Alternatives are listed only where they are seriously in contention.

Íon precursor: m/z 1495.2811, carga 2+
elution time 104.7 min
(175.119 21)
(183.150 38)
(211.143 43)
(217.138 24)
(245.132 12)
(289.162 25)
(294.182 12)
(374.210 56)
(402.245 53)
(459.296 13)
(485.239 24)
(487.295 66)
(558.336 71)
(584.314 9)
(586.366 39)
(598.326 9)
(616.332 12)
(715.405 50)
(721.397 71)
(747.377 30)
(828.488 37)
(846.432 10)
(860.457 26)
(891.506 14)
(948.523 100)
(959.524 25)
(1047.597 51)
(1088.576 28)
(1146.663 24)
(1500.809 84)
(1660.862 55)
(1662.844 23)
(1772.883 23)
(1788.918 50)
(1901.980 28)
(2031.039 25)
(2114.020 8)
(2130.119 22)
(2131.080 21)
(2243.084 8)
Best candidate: LMEPIYLVEIQC[Carbamidomethyl]PEQVVGGIYGVLNR
Est. probability: 99%
Modified residues: carbamidomethylation on C12
Elemental formula: C135H217N33O39S2
Precursor mass error: +0.8 ppm
Explained intensity: 82%
Organism: Homo sapiens
Peak annotations:
mz,ion
175.119,y1
183.150,int. PI-CO
211.143,int. PI
217.138,a2
245.132,b2
289.162,y2
374.210,int. PIY
402.245,y3
487.295,int. PIYL
558.336,y5
584.314,b5
715.405,int. PIYLVE
721.397,y6
747.377,b6
860.457,b7
891.506,y8
948.523,y9
959.524,b8
1047.597,y10
1088.576,b9
1146.663,y11
1500.809,y14
1660.862,y15
1788.918,y16
1901.980,y17
2031.039,y18
2130.119,y19

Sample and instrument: Source species: Homo sapiens. Experimental condition: strain: MDA-MB-231; material: cell lysate; treatment: IMP-1088 (NMT inhibitor); dose: 100 nM; time: 24 h; medium: low-glucose DMEM with 10% FBS; extract: no SrtA control, biotin peptide enrichment. The protein sample was treated with trypsin for digestion. The measurements used Q Exactive as the mass spectrometer and HCD for fragmentation.